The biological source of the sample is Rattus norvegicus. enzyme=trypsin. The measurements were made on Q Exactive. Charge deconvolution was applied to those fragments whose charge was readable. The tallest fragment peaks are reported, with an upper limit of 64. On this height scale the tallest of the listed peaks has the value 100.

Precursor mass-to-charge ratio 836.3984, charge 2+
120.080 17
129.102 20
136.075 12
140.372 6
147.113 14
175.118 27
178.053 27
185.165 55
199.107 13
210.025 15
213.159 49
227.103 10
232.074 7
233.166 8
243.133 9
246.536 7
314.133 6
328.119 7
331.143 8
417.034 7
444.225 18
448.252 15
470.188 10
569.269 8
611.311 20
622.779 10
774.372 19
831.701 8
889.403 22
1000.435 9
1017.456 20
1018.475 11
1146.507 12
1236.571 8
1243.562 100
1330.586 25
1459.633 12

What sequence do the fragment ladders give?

Converting the precursor at m/z 836.3984 (2+) to neutral mass gives 1670.782 Da.

From the C-terminus, the y series, with water plus one proton (19.018) as its origin:
y1 175.118: +156.100 = R
y ion 448.252: +273.134 = possibly C(+57.02) + L/I
y ion 611.311: +163.059 = Y
y ion 774.372: +163.061 = Y
y ion 889.403: +115.031 = D
y ion 1017.456: +128.053 = Q
y ion 1146.507: +129.051 = E
y ion 1243.562: +97.055 = P
y ion 1330.586: +87.024 = S
y ion 1459.633: +129.047 = E
Whole peptide (MH+) minus the last y ion: 212.16 = possibly L/I + V

That gives <gap 212.16>ESPEQDYY<gap 273.134>R; these steps do not settle the rest.

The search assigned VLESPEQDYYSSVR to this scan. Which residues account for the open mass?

Gap 212.16 -> VL (212.152)
Gap 273.134 -> SSV (273.132)
The whole peptide comes to 1670.779 Da, against 1670.782 measured.

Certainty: high, 99%
Peak assignments: {"imm(Y)": 136.08, "y1": 175.12, "a2": 185.17, "int PE-CO": 199.11, "b2": 213.16, "int PE": 227.10, "int LE": 243.13, "int ESP": 314.13, "y4": 448.25, "int PEQD": 470.19, "y5": 611.31, "y6": 774.37, "y7": 889.40, "y8-NH3": 1000.44, "y8": 1017.46, "y9": 1146.51, "y10": 1243.56, "y11": 1330.59, "y12": 1459.63}